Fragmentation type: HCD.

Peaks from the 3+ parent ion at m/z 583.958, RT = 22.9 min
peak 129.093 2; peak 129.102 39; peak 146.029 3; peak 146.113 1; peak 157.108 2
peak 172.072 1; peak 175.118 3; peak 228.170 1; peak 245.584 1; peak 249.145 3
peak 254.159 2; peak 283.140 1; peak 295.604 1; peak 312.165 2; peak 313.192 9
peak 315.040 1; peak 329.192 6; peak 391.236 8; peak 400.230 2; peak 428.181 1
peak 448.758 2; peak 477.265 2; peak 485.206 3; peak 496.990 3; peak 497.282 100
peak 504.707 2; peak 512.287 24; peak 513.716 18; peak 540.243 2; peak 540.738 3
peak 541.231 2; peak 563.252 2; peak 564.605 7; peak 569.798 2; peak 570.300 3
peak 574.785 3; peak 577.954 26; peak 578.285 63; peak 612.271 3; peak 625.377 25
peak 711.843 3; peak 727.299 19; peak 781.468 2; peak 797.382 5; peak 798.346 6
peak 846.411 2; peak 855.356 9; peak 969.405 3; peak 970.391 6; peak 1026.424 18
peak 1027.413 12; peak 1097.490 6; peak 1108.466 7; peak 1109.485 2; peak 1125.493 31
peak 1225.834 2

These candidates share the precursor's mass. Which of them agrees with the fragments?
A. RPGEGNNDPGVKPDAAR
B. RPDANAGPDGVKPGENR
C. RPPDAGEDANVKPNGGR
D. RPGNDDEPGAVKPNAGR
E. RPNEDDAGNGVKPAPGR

Choice E (RPNEDDAGNGVKPAPGR).

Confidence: high
Ions assigned: 497.282 y5 | 578.285 parent-NH3+++ | 1125.493 b11 | 577.954 parent-H2O+++ | 625.377 y6 | 512.287 y11++ | 727.299 b6 | 513.716 b10++ | 1026.424 b10 | 313.192 y6++ | 855.356 b8 | 391.236 y8++ | 1108.466 b11-NH3 | 798.346 b7 | 1097.490 a11 | 329.192 y3 | 797.382 y16++ | 175.118 y1 | 570.300 y12++ M+1 | 969.405 b9 | 249.145 y5++ | 485.206 b9++ | 612.271 b5 | 569.798 y12++ | 563.252 b11++ | 504.707 b10-H2O++ | 781.468 y8 | 312.165 y3-NH3 | 400.230 y4 | 254.159 b2 | 157.108 y1-H2O | 428.181 b8++ | 172.072 internal GN | 228.170 internal VK